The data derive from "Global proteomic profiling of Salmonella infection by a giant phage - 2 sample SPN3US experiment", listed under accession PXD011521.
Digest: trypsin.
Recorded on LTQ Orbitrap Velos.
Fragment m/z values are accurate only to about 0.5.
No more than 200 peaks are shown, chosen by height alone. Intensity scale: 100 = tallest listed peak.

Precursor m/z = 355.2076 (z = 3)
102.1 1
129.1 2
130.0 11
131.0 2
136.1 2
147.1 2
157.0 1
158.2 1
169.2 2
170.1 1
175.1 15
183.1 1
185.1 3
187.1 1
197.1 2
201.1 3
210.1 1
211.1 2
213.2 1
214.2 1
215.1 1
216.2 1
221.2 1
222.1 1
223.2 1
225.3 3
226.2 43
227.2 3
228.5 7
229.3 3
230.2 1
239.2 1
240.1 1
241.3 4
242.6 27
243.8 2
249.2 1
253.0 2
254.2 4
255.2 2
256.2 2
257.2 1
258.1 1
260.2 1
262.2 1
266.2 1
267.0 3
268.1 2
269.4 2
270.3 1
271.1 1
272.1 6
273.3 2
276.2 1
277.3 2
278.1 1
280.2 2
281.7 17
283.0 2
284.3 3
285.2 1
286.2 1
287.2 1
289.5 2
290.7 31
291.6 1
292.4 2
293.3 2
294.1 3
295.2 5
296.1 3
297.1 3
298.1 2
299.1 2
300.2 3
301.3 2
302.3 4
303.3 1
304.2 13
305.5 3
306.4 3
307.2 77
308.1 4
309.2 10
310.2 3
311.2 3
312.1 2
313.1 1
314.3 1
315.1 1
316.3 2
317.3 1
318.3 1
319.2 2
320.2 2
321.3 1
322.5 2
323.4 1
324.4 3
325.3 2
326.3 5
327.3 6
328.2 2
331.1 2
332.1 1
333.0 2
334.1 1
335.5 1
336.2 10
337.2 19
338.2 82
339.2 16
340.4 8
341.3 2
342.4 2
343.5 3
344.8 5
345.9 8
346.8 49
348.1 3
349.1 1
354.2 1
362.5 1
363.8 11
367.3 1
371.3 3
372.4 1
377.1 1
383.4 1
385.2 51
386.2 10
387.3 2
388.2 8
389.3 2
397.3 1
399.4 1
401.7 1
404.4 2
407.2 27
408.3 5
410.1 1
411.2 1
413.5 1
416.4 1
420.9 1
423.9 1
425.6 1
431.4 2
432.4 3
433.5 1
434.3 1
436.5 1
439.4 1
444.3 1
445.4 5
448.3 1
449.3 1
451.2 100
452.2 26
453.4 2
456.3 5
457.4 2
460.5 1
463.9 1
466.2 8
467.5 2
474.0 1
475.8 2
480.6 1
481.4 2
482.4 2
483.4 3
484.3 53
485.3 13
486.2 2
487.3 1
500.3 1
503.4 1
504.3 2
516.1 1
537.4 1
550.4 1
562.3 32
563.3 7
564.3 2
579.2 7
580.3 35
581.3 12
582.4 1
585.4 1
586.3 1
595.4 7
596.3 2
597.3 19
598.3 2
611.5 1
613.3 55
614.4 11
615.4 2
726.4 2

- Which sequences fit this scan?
  LSALVEIYR (very high)

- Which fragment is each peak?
  - 451.2: y(3)
- 338.2: y(2)
- 307.2: b(6)²⁺
- 613.3: b(6)
- 484.3: b(5)
- 385.2: b(4)
- 226.2: y(3)²⁺
- 580.3: y(4)
- 290.7: y(4)²⁺
- 242.6: b(5)²⁺
- 452.2: y(3) isotope
- 281.7: y(4)-H2O²⁺
- 175.1: y(1)
- 485.3: b(5) isotope
- 581.3: y(4) isotope
- 363.8: b(7)²⁺
- 614.4: b(6) isotope
- 386.2: b(4) isotope
- 388.2: y(6)-NH3²⁺ or y(6)-H2O²⁺
- 272.1: b(3)
- 254.2: b(3)-H2O
- 201.1: b(2)
- 136.1: Imm-Y
- 726.4: b(7)

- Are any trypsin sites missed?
  Missed cleavages: none.